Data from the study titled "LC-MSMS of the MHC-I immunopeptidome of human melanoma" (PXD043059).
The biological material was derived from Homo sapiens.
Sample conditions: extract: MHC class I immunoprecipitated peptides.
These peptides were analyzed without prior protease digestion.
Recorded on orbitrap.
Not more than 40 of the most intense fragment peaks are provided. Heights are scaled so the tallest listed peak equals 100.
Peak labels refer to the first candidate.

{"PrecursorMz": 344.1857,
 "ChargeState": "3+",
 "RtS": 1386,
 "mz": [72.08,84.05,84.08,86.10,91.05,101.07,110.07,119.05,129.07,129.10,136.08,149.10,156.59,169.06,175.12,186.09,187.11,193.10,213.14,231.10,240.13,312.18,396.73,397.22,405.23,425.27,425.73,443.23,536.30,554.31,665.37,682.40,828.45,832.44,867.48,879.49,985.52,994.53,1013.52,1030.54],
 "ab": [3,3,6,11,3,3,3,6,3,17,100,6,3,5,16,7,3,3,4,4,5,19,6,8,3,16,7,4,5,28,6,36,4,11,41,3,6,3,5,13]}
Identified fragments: {"y1 +R": 175.12, "y2 +H": 312.18, "y2^2": 156.59, "y3 +I": 425.27, "y3^2": 213.14, "y4 +E": 554.31, "y5 +K": 682.40, "y7 +GQ": 867.48, "y4-18": 536.30, "y5-17": 665.37, "y6-18^2": 396.73, "y6-17^2": 397.22, "y7-17^2": 425.73, "a2": 193.10, "GQ internal": 186.09, "GQKE internal": 443.23, "Imm-E-18": 84.05, "Imm-K-17": 84.08, "Imm-L/I": 86.10, "Imm-Q": 101.07, "Imm-H": 110.07, "Imm-Y": 136.08}
Candidate peptides:
1. YGQKEIHR (confidence 99%)
Elemental formula: C45H71N15O13
Precursor error: -0.3 ppm
Bond coverage: 6 of 7
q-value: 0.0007
Protein: Ras GTPase-activating protein-binding protein 1 (G3BP1, Q13283)
Taxon: Homo sapiens
Neutral mass: 1029.535 Da
Order not shown by the fragments: G2-Q3